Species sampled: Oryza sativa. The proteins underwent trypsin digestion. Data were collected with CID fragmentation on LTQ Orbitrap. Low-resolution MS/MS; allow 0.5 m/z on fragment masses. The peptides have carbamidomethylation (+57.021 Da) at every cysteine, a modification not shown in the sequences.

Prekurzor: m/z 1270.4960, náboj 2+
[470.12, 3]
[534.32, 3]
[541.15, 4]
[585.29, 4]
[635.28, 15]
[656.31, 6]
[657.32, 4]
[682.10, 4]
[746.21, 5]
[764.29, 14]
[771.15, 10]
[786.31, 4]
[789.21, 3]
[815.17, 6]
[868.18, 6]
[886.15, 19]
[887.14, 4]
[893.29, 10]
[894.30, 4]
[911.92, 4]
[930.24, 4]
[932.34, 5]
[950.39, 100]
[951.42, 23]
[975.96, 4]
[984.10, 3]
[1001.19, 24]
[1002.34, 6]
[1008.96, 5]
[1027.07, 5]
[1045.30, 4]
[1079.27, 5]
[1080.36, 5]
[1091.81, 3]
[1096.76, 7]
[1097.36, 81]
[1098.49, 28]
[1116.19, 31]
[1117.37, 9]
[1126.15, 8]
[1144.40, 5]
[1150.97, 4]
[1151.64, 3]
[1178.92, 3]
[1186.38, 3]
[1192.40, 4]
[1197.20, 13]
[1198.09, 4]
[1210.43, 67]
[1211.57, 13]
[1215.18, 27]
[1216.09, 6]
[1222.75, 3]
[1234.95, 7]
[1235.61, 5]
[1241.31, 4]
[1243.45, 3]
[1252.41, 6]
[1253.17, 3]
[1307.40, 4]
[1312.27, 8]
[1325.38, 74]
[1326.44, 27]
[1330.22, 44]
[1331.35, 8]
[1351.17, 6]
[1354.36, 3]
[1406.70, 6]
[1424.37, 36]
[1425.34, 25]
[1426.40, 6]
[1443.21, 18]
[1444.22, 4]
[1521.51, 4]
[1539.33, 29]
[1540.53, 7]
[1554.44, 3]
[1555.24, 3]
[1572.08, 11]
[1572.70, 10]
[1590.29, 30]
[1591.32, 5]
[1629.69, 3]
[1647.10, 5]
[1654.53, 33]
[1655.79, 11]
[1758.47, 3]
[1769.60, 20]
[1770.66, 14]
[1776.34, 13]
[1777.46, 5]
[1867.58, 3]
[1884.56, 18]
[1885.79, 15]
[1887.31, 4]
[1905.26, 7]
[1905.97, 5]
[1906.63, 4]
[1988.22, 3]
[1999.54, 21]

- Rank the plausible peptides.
  - APAADDDDDDDVDLFGEETEEEK (99%)

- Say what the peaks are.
  950.39 is y(8)+, 1097.36 is y(9)+, 1325.38 is y(11)+, 1210.43 is y(10)+, 1330.22 is b(13)+, 1424.37 is y(12)+, 1654.53 is y(14)+, 1116.19 is b(11)+, 1590.29 is b(15)+, 1539.33 is y(13)+, 1098.49 is y(9)+ M+1, 1326.44 is y(11)+ M+1, 1215.18 is b(12)+, 1001.19 is b(10)+, 951.42 is y(8)+ M+1, 1999.54 is y(17)+, 1769.60 is y(15)+, 886.15 is b(9)+, 1443.21 is b(14)+, 1884.56 is y(16)+, 635.28 is y(5)+, 1770.66 is y(15)+ M+1, 764.29 is y(6)+, 1776.34 is b(17)+, 1197.20 is b(12)-H2O+, 1211.57 is y(10)+ M+1, 771.15 is b(8)+, 893.29 is y(7)+, 1117.37 is b(11)+ M+1, 1312.27 is b(13)-H2O+, 1331.35 is b(13)+ M+1, 1234.95 is y(22)++, 1540.53 is y(13)+ M+1, 1002.34 is b(10)+ M+1, 1216.09 is b(12)+ M+1, 868.18 is b(9)-H2O+, 1591.32 is b(15)+ M+1, 746.21 is y(6)-H2O+, 1080.36 is y(9)-NH3+, 1777.46 is b(17)+ M+1, 932.34 is y(8)-H2O+, 1079.27 is y(9)-H2O+, 1444.22 is b(14)+ M+1, 1307.40 is y(11)-H2O+, 1521.51 is y(13)-H2O+, 1150.97 is y(20)++, 1198.09 is b(12)-H2O+ M+1, 887.14 is b(9)+ M+1, 1192.40 is y(10)-H2O+, 894.30 is y(7)+ M+1, 541.15 is b(6)+, 1186.38 is y(21)++, 1758.47 is b(17)-H2O+, 1867.58 is y(16)-NH3+

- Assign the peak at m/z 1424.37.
  m/z 1424.37 is assigned as y(12)+, that is, the last 12 residues (VDLFGEETEEEK), charge 1+.

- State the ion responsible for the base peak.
  The peak at m/z 950.39 is assigned to y(8)+, which represents the last 8 residues (GEETEEEK), charge 1+.